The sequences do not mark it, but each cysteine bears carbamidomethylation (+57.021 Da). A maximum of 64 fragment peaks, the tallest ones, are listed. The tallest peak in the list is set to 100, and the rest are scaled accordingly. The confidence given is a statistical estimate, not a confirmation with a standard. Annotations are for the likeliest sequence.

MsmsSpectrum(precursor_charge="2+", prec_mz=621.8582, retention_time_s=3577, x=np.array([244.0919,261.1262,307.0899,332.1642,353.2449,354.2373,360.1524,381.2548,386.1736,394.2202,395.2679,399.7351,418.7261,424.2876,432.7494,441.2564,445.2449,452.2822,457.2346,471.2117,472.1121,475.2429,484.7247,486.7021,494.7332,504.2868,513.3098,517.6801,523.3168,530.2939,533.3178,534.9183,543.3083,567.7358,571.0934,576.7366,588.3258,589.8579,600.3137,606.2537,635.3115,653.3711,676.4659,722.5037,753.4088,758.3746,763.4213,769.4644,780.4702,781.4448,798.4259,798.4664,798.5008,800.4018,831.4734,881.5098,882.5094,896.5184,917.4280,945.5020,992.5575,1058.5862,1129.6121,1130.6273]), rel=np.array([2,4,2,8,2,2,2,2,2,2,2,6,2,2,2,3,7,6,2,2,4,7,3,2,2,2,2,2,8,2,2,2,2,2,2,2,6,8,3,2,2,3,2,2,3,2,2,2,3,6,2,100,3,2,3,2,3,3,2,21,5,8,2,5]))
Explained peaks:
int LM(+15.99) 261.1262
y7++ 399.7351
b4+ 445.2449
int PLLQ 452.2822
y4-H2O+ 457.2346
y4+ 475.2429
int PLLQA 523.3168
y5+ 588.3258
prec-CH4SO++ 589.8579
y7-H2O+ 780.4702
y7-NH3+ 781.4448
y7+ 798.4664
b8+ 896.5184
y8+ 945.5020
y9+ 1058.5862
y10+ 1129.6121
Suggested sequence: IALM(+15.99)PLLQAEK
Est. probability: 99%
Error: -2.8 ppm; Share of listed intensity explained: 62%; Backbone bonds with an ion: 7 of 10; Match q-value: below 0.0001

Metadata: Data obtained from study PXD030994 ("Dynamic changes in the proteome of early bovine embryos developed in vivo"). Origin (species): Bos taurus. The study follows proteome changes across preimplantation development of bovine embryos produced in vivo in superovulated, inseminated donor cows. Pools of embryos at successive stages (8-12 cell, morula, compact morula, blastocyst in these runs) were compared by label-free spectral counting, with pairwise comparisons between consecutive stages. Experimental condition: strain: Holstein (donor dams); material: pooled embryos; setting: developed in vivo; time: 8-12 cell stage. Protease: trypsin. Data acquired on timsTOF Pro.